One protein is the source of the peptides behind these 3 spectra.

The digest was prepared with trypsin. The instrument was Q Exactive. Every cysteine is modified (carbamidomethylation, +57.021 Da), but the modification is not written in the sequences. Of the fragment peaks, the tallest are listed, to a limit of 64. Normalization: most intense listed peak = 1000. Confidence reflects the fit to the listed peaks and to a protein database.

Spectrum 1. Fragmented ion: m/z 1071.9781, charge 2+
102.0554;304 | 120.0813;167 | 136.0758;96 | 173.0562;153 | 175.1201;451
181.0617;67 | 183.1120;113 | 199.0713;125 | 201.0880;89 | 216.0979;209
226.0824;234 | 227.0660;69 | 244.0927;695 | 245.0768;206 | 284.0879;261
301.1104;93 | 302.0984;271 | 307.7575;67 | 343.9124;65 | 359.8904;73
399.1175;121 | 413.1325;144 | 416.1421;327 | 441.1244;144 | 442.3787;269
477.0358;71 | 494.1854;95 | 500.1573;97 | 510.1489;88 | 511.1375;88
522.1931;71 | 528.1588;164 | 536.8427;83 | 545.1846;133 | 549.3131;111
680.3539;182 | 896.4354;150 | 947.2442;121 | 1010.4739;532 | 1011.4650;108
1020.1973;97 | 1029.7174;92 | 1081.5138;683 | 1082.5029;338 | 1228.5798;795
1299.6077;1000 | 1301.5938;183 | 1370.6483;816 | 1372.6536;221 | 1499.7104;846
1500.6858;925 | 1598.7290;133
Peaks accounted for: 175.1201 = y(1), 549.3131 = y(4), 680.3539 = y(5), 896.4354 = y(7), 1010.4739 = y(8), 1081.5138 = y(9), 1228.5798 = y(10), 1299.6077 = y(11), 1370.6483 = y(12), 1499.7104 = y(13), 244.0927 = b(2), 301.1104 = b(3), 416.1421 = b(4), 545.1846 = b(5), 226.0824 = b(2)-H2O, 227.0660 = b(2)-NH3, 284.0879 = b(3)-NH3, 399.1175 = b(4)-NH3, 528.1588 = b(5)-NH3, 216.0979 = a(2), 173.0562 = int GD, 201.0880 = int EA, 245.0768 = int DE, 302.0984 = int EGD, 102.0554 = imm(E), 120.0813 = imm(F)
Peptide: NEGDEVEAAFANSEMNFIR (99%)

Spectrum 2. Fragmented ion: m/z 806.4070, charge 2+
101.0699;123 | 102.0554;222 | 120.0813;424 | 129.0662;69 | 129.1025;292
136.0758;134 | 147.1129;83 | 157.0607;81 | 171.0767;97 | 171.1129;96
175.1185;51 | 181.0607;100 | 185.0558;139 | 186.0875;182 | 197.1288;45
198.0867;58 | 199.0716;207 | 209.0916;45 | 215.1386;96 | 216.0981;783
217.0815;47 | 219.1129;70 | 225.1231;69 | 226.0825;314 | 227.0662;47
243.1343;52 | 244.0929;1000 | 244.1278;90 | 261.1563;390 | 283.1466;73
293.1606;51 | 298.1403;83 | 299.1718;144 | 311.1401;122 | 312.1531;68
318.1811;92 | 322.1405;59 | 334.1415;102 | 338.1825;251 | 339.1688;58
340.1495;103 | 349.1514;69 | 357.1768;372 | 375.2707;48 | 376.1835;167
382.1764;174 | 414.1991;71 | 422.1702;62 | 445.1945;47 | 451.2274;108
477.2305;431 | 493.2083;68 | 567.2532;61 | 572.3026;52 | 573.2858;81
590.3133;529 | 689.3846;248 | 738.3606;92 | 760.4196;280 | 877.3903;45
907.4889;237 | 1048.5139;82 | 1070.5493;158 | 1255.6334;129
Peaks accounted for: 147.1129 = y(1), 261.1563 = y(2), 376.1835 = y(3), 477.2305 = y(4), 590.3133 = y(5), 689.3846 = y(6), 760.4196 = y(7), 907.4889 = y(8), 1070.5493 = y(9), 1255.6334 = y(11), 244.0929 = b(2), 357.1768 = b(3), 414.1991 = b(4), 129.1025 = y(1)-H2O, 244.1278 = y(2)-NH3, 572.3026 = y(5)-H2O, 573.2858 = y(5)-NH3, 226.0825 = b(2)-H2O, 227.0662 = b(2)-NH3, 339.1688 = b(3)-H2O, 340.1495 = b(3)-NH3, 216.0981 = a(2), 171.1129 = int LG, 186.0875 = int GQ, 197.1288 = int LT-H2O, 199.0716 = int TD-H2O, 215.1386 = int LT, 217.0815 = int TD, 219.1129 = int FA, 225.1231 = int EL-H2O, 243.1343 = int EL, 283.1466 = int YF-CO, 299.1718 = int LGQ, 311.1401 = int YF, 318.1811 = int FAV, 349.1514 = int GQY, 382.1764 = int YFA, 101.0699 = imm(Q), 102.0554 = imm(E), 120.0813 = imm(F), 136.0758 = imm(Y)
Peptide: NELGQYFAVLTDNK (99%)

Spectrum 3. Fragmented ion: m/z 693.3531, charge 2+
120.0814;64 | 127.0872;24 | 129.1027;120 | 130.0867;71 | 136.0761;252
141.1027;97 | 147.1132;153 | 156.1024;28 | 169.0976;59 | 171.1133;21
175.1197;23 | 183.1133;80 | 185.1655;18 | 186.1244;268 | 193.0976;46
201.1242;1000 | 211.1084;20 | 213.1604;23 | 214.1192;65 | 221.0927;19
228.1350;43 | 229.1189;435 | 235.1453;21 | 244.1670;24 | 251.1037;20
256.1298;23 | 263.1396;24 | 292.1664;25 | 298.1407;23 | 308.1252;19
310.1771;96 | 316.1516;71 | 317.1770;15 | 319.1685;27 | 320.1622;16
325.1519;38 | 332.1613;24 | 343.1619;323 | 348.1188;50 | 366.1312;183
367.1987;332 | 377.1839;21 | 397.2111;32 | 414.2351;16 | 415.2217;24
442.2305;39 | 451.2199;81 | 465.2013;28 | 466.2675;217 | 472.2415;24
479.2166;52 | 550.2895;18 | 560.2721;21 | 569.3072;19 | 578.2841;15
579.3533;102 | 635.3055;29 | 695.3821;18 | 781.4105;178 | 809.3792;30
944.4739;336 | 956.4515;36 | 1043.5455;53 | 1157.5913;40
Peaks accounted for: 147.1132 = y(1), 310.1771 = y(2), 367.1987 = y(3), 466.2675 = y(4), 579.3533 = y(5), 781.4105 = y(7), 944.4739 = y(8), 1043.5455 = y(9), 1157.5913 = y(10), 229.1189 = b(2), 343.1619 = b(3), 442.2305 = b(4), 129.1027 = y(1)-H2O, 130.0867 = y(1)-NH3, 292.1664 = y(2)-H2O, 211.1084 = b(2)-H2O, 325.1519 = b(3)-H2O, 201.1242 = a(2), 414.2351 = a(4), 185.1655 = int IV-CO, 186.1244 = int NV-CO, 193.0976 = int GY-CO, 213.1604 = int IV, 214.1192 = int NV, 221.0927 = int GY, 228.1350 = int LN, 235.1453 = int VY-CO, 251.1037 = int YS, 263.1396 = int VY, 298.1407 = int SDI-H2O, 316.1516 = int SDI, 320.1622 = int VGY, 348.1188 = int YSD-H2O, 366.1312 = int YSD, 377.1839 = int NVY, 415.2217 = int SDIV, 465.2013 = int VYSD, 479.2166 = int YSDI, 136.0761 = imm(Y)
Peptide: DLNVYSDIVGYK (99%)

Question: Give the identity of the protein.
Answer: GMP synthase [glutamine-hydrolyzing] (guaA, A0AAE6M8Q4, Treponema phagedenis).

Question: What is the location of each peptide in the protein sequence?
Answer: DLNVYSDIVGYK (26-37), NEGDEVEAAFANSEMNFIR (257-275), NELGQYFAVLTDNK (428-441).

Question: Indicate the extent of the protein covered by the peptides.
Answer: 45 of 511 amino acid residues (9%).